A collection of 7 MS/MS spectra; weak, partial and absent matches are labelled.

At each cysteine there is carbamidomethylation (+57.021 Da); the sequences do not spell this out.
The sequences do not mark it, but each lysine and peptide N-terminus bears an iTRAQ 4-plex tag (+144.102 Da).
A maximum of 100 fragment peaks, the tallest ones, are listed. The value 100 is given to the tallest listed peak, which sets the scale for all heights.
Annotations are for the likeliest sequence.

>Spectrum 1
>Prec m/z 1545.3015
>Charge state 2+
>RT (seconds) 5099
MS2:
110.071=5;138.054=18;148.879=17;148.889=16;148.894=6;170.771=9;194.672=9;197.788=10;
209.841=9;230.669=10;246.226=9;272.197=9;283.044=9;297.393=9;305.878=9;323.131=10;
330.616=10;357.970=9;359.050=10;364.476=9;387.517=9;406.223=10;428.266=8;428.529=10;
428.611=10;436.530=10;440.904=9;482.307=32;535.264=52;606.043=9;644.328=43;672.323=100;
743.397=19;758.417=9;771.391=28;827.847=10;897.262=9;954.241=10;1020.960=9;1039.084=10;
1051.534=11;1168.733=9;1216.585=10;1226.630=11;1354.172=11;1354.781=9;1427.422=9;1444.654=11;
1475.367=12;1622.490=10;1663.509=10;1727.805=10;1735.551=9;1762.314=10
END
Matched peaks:
* 482.307 = y4
* 406.223 = b3 +FGG
* 535.264 = b4 +E
* 672.323 = b5 +H
* 771.391 = b6 +V
* 644.328 = a5
* 743.397 = a6
* 110.071 = imm(H)
Peptide call: FGGEHVPNSPFQVTALAGDQPSVQPPLR, low, 60% or another sequence or form, low, 40%

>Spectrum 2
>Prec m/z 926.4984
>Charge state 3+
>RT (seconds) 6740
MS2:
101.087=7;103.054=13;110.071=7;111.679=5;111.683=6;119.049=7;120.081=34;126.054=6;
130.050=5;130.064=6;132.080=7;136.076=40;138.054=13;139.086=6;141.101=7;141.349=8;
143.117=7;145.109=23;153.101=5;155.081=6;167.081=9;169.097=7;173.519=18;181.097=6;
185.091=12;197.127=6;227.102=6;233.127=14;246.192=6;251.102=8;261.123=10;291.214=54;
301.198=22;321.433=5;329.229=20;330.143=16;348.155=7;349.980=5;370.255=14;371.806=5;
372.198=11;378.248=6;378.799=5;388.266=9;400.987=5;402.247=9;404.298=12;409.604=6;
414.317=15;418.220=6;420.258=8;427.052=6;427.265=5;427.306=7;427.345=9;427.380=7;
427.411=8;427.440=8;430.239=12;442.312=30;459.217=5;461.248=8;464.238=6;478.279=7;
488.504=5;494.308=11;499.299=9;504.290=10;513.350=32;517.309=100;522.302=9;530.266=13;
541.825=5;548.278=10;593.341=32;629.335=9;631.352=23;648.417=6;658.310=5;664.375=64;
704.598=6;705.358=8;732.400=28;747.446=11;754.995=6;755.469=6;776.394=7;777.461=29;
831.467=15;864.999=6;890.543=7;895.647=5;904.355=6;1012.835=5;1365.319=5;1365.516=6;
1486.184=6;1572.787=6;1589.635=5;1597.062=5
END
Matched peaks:
* 420.258 = y2 +KE
* 517.309 = y3 +P
* 631.352 = y4 +N
* 732.400 = y5 +T
* 831.467 = y6 +V
* 522.302 = b3 +YTI
* 593.341 = b4 +A
* 664.375 = b5 +A
* 777.461 = b6 +L
* 890.543 = b7 +L
* 130.050 = y1-H2O
* 402.247 = y2-H2O
* 499.299 = y3-H2O
* 504.290 = b3-H2O
* 494.308 = a3
* 330.143 = internal SPY-H2O
* 348.155 = internal SPY
* 136.076 = imm(Y)
* 145.109 = whole tag
Peptide call: YTIAALLSPYSYSTTAVVTNPKE, high, 90%
Bonds covered: 10 of 22 | Source protein: Transthyretin (TTR, P02766) | Organism: Homo sapiens

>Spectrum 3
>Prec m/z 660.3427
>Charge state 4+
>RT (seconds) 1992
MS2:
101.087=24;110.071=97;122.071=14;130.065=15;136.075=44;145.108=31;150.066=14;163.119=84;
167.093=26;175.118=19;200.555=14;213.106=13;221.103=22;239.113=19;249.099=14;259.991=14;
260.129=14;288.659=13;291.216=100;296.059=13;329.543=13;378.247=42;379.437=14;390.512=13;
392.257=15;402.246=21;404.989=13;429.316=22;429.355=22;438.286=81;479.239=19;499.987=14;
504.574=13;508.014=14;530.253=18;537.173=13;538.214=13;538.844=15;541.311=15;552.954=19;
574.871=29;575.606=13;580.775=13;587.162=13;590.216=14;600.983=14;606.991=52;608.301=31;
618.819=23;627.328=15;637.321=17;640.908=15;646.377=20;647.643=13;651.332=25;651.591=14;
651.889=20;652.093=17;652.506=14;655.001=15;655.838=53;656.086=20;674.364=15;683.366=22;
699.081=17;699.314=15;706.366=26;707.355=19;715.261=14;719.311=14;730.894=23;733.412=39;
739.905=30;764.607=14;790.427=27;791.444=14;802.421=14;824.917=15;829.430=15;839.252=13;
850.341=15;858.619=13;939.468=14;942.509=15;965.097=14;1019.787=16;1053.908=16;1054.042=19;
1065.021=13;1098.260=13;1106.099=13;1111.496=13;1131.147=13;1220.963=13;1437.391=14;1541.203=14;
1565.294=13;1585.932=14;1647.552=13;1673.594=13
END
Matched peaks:
* 291.216 = y1 +K
* 438.286 = y2 +F
* 646.377 = y4 +AH
* 733.412 = y5 +S
* 683.366 = y11++
* 739.905 = y12++ +L
* 790.427 = y13++ +T
* 479.239 = b3 +YGN
* 706.366 = b5 +QV
* 530.253 = b8++ +SEH
* 580.775 = b9++ +T
* 637.321 = b10++ +L
* 674.364 = y11-H2O++
* 730.894 = y12-H2O++
* 707.355 = b12-H2O++
* 655.838 = p-H2O++++
* 656.086 = p-NH3++++
* 110.071 = imm(H)
* 136.075 = imm(Y)
* 145.108 = whole tag
Peptide call: YGNQVSEHTLGTVHTHSAHFK, high, 90%
Bonds covered: 9 of 20 | Source protein: Amine oxidase [copper-containing] 3 (AOC3, Q16853) | Organism: Homo sapiens

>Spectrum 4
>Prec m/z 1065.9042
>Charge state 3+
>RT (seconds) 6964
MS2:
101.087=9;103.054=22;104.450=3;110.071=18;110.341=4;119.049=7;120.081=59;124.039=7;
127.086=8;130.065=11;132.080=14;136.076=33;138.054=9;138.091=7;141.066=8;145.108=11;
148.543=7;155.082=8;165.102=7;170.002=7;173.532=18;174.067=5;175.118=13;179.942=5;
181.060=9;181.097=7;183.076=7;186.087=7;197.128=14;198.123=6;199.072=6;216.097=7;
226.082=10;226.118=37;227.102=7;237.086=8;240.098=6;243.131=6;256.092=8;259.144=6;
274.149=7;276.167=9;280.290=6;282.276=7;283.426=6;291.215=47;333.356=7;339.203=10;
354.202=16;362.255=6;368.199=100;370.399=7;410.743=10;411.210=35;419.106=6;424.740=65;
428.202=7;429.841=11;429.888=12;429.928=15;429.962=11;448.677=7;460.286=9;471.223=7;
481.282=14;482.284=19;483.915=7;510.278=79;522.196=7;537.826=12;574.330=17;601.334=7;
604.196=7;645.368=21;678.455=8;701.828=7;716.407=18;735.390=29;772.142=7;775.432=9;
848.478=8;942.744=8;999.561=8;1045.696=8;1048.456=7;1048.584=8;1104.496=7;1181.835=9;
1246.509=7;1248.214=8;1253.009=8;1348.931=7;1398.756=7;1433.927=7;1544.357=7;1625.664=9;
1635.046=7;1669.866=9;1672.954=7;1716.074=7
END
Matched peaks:
* 175.118 = y1 +R
* 276.167 = y2 +T
* 460.286 = y4 +AL
* 574.330 = y5 +N
* 645.368 = y6 +A
* 716.407 = y7 +A
* 274.149 = b1 +E
* 411.210 = b2 +H
* 510.278 = b3 +V
* 735.390 = b5 +PQ
* 368.199 = b5++
* 848.478 = b6 +L
* 424.740 = b6++
* 481.282 = b7++ +L
* 537.826 = b8++ +L
* 482.284 = a3
* 339.203 = internal PQL
* 678.455 = internal PQLLLL
* 110.071 = imm(H)
* 136.076 = imm(Y)
* 145.108 = whole tag
Peptide call: EHVPQLLLLLTAGQSEDSYLQAANALTR, high, 90%
Bonds covered: 13 of 27 | Source protein: Collagen alpha-3(VI) chain (COL6A3, P12111) | Organism: Homo sapiens

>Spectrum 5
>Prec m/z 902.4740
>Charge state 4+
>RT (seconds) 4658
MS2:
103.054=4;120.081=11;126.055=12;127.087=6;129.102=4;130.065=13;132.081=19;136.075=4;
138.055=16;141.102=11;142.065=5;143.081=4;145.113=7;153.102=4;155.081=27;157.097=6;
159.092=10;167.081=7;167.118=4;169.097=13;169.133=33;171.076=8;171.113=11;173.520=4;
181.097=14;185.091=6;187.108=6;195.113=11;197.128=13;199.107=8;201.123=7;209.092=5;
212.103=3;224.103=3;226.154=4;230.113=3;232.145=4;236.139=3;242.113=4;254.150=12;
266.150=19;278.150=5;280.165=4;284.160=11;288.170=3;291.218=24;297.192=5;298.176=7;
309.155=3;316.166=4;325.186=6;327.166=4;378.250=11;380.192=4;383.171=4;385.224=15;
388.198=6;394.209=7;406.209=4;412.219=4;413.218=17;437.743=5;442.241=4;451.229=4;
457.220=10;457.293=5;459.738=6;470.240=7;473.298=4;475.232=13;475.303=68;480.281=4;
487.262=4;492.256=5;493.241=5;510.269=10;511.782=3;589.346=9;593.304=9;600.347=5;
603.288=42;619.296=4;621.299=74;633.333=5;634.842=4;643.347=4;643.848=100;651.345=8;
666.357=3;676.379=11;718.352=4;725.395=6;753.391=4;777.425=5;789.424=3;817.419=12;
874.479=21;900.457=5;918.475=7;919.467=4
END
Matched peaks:
* 291.218 = y1 +K
* 378.250 = y2 +S
* 475.303 = y3 +P
* 589.346 = y4 +N
* 676.379 = y5 +S
* 777.425 = y6 +T
* 874.479 = y7 +P
* 437.743 = y7++
* 643.848 = y11++
* 232.145 = b1 +S
* 406.209 = b3 +SS
* 493.241 = b4 +S
* 621.299 = b5 +Q
* 718.352 = b6 +P
* 817.419 = b7 +V
* 918.475 = b8 +T
* 457.293 = y3-H2O
* 634.842 = y11-H2O++
* 388.198 = b3-H2O
* 475.232 = b4-H2O
* 603.288 = b5-H2O
* 900.457 = b8-H2O
* 593.304 = a5
* 789.424 = a7
* 127.087 = internal PG-CO
* 129.102 = internal GV-CO
* 141.102 = internal AP-CO
* 155.081 = internal PG
* 157.097 = internal GV
* 167.081 = internal SP-H2O
* 167.118 = internal PP-CO
* 169.097 = internal AP
* 169.133 = internal PV-CO
* 171.113 = internal VA
* 181.097 = internal TP-H2O
* 185.091 = internal SP
* 187.108 = internal VS
* 195.113 = internal PP
* 197.128 = internal PV
* 199.107 = internal TP
* 201.123 = internal VT
* 212.103 = internal NP
* 224.103 = internal SPG-H2O
* 230.113 = internal TQ
* 242.113 = internal SPG
* 254.150 = internal PGV
* 266.150 = internal PPA
* 280.165 = internal PVT-H2O
* 284.160 = internal PVS
* 298.176 = internal PVT
* 309.155 = internal PTQ-H2O
* 316.166 = internal PAF
* 325.186 = internal QPV
* 327.166 = internal PTQ
* 394.209 = internal QPPA
* 412.219 = internal SQPV
* 413.218 = internal PPAF
* 470.240 = internal SPVW
* 480.281 = internal PVSPV
* 120.081 = imm(F)
* 159.092 = imm(W)
Peptide call: SSSSQPVTPVSPVWSPGVAPTQPPAFPTSNPSK, high, 90%
Bonds covered: 15 of 32 | Source protein: Synaptopodin-2 (SYNPO2, Q9UMS6) | Organism: Homo sapiens

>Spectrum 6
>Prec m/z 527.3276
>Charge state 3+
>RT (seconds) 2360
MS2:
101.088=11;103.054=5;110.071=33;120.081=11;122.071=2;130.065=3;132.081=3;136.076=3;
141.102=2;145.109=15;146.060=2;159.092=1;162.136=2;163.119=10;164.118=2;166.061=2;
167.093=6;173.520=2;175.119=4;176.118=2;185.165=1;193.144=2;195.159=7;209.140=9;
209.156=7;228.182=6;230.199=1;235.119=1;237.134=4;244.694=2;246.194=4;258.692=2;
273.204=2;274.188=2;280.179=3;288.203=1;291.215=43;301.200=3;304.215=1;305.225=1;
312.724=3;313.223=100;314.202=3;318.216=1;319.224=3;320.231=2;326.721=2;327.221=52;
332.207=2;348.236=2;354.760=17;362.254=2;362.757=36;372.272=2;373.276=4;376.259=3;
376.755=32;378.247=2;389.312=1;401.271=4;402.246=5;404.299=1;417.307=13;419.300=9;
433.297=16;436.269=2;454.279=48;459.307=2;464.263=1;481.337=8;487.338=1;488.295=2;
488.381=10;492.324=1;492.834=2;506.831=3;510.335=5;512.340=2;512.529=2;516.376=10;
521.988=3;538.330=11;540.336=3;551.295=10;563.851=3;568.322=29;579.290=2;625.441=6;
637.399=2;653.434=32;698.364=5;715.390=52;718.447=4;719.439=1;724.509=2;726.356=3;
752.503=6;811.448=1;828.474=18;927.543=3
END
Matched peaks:
* 291.215 = y1 +K
* 454.279 = y2 +Y
* 568.322 = y3 +N
* 715.390 = y4 +F
* 828.474 = y5 +I
* 927.543 = y6 +V
* 417.307 = b1 +K
* 209.156 = b1++
* 516.376 = b2 +V
* 258.692 = b2++
* 653.434 = b3 +H
* 327.221 = b3++
* 752.503 = b4 +V
* 376.755 = b4++
* 433.297 = b5++ +I
* 506.831 = b6++ +F
* 563.851 = b7++ +N
* 273.204 = y1-H2O
* 274.188 = y1-NH3
* 436.269 = y2-H2O
* 551.295 = y3-NH3
* 698.364 = y4-NH3
* 811.448 = y5-NH3
* 318.216 = b3-H2O++
* 389.312 = a1
* 488.381 = a2
* 625.441 = a3
* 724.509 = a4
* 209.140 = internal VH-CO
* 237.134 = internal VH
* 110.071 = imm(H)
* 120.081 = imm(F)
* 136.076 = imm(Y)
* 145.109 = whole tag
Peptide call: KVHVIFNYK, very high, 99%
Bonds covered: 8 of 8 | Source protein: Calreticulin (CALR, P27797) | Organism: Homo sapiens

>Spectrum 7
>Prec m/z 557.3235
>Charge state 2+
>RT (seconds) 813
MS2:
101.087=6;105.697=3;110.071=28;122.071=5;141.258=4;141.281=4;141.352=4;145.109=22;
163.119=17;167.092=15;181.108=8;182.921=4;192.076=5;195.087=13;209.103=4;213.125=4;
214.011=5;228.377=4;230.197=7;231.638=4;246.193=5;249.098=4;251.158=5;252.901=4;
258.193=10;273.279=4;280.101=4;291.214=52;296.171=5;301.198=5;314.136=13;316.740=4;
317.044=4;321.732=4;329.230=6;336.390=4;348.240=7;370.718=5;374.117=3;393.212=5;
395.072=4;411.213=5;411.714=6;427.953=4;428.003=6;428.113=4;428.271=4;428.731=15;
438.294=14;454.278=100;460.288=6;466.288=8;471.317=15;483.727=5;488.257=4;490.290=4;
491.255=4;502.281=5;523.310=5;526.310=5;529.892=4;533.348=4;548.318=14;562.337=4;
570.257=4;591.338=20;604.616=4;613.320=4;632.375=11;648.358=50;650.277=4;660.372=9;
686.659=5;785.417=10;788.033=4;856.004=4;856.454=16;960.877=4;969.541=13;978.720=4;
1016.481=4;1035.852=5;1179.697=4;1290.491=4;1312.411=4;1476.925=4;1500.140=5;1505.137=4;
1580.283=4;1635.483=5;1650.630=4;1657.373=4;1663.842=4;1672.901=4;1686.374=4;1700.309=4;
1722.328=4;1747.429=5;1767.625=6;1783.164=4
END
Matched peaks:
* 291.214 = y1 +K
* 454.278 = y2 +Y
* 591.338 = y3 +H
* 648.358 = y4 +G
* 785.417 = y5 +H
* 393.212 = y5++
* 856.454 = y6 +A
* 428.731 = y6++
* 258.193 = b1 +I
* 329.230 = b2 +A
* 466.288 = b3 +H
* 523.310 = b4 +G
* 660.372 = b5 +H
* 230.197 = a1
* 438.294 = a3
* 632.375 = a5
* 548.318 = p-H2O++
* 167.092 = internal HG-CO
* 181.108 = internal AH-CO
* 195.087 = internal HG
* 209.103 = internal AH
* 110.071 = imm(H)
* 145.109 = whole tag
Peptide call: IAHGHYK, very high, 99%
Bonds covered: 6 of 6 | Source protein: C4b-binding protein alpha chain (C4BPA, P04003) | Organism: Homo sapiens

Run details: Taxonomy: Homo sapiens. The study examines the proteomic basis of intracranial aneurysm formation, rupture and subsequent cerebral vasospasm. Pooled brain vessel tissue and serum from three patient subgroups with intracranial aneurysm and a control group without cerebrovascular disorder were compared by iTRAQ labelling, with each run holding all four groups. The sample: material: brain vessel tissue; groups in itraq mix: control and three intracranial aneurysm subgroups (pooled). The proteins underwent trypsin digestion. Recorded with HCD fragmentation (instrument: LTQ Orbitrap).